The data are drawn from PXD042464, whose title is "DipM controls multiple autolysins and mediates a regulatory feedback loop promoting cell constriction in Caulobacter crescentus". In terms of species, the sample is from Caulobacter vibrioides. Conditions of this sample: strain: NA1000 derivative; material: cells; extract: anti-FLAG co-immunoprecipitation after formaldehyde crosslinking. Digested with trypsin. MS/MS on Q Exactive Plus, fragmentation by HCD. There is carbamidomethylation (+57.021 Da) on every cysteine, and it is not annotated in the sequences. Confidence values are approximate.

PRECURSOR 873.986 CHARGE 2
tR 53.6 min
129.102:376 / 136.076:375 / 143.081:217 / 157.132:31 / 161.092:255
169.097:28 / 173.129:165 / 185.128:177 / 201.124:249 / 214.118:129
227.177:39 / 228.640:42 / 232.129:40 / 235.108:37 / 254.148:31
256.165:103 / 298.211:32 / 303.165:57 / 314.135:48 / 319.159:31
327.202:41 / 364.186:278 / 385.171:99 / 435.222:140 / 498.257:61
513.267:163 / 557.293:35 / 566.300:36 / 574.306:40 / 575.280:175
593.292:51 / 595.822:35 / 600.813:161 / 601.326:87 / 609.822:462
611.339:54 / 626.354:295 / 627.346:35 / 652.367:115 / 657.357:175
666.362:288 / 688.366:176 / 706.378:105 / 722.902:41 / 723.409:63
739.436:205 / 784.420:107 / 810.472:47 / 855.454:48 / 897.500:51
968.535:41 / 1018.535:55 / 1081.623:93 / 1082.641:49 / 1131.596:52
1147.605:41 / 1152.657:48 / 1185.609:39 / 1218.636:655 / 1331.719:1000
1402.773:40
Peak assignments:
161.092 y2
232.129 y3
303.165 y4
201.124 b2
364.186 b3
435.222 b4
593.292 b6
706.378 b7
1147.605 b11
574.306 b11++
1218.636 b12
609.822 b12++
1331.719 b13
666.362 b13++
722.902 b14++
143.081 y2-H2O
214.118 y3-H2O
575.280 b6-H2O
688.366 b7-H2O
600.813 b12-H2O++
657.357 b13-H2O++
173.129 a2
157.132 int AL-CO
185.128 int AL
227.177 int LI
235.108 int YA
256.165 int IAA
298.211 int ALI
314.135 int PSE
327.202 int IAAA
385.171 int PSEA
498.257 int PSEAL
611.339 int PSEALI
136.076 immonium Y
723.409 b14++ M+1
Peptide candidates:
1) SLYAGTIKPSEALIAAAA: 99%
Calculated mass: 1745.9564 Da; Backbone bonds with an ion: 11 of 17; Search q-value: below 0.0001; Protein's organism: Caulobacter vibrioides; Observed mass: 1745.957 Da; Order taken from the database: S1-L2, G5-T6, K8-E11